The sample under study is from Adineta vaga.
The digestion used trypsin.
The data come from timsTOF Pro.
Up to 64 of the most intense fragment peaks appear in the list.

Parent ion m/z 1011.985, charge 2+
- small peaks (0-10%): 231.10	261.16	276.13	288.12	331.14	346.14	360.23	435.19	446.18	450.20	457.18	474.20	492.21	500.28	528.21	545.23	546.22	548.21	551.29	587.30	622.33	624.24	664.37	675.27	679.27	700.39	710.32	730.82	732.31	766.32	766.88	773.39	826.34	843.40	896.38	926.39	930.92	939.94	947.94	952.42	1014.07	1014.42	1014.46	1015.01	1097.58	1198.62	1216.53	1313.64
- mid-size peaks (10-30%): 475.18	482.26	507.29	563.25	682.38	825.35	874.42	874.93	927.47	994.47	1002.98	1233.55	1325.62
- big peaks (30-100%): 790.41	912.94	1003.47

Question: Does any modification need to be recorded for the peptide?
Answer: None.

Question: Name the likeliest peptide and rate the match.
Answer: {"QFSEAFDTGLHPADFVNK": "99%"}

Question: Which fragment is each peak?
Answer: 261.16 -> y2; 276.13 -> b2; 346.14 -> b3-NH3; 360.23 -> y3; 435.19 -> FSEA internal; 474.20 -> b4-H2O; 475.18 -> b4-NH3; 492.21 -> b4; 507.29 -> y4; 545.23 -> b5-H2O; 546.22 -> b5-NH3; 563.25 -> b5; 622.33 -> y5; 710.32 -> b6; 773.39 -> y7-NH3; 790.41 -> y7; 825.35 -> b7; 874.42 -> y16++; 874.93 -> y16++ 13C; 926.39 -> b8; 927.47 -> y8; 947.94 -> y17++; 1002.98 -> precursor-H2O++; 1003.47 -> precursor-NH3++; 1097.58 -> y10; 1198.62 -> y11; 1216.53 -> b11-NH3; 1233.55 -> b11; 1313.64 -> y12

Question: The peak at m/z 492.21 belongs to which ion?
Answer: The ion observed at m/z 492.21 is b4. It represents the first 4 residues (QFSE), charge 1+.

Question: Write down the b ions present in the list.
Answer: b2, b4, b5, b6, b7, b8 and b11.

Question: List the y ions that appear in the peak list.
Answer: y2, y3, y4, y5, y7, y8, y10, y11, y12, y16 and y17.